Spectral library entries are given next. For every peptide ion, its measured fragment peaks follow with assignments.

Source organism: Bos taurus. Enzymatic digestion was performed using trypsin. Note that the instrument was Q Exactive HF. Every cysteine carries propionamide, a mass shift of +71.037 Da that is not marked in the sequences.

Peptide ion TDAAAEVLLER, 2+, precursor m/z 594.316
86.097|100 <imm. L/I>;
129.102|39;
217.081|36 <b2>;
136.076|31;
288.119|30 <b3>;
829.479|27 <y7>;
84.081|27;
175.119|24 <y1>;
201.123|24;
120.081|24;
758.437|21 <y6>;
147.113|20;
84.045|19 <imm. E-H2O>;
110.071|17;
130.086|16;
101.071|16;
183.112|16;
250.119|14;
303.565|12;
102.055|11 <imm. E>;
900.511|11 <y8>;
159.091|11;
215.141|10;
115.087|10;
355.070|10;
971.547|9 <y9>;
189.086|9 <a2>;
129.065|9;
187.143|9;
104.053|9;
531.271|9;
197.128|8;
718.358|8;
417.245|7 <y3>;
453.558|7;
995.816|7;
169.132|7;
953.087|7;
187.070|7;
126.117|6
Match probability: 99%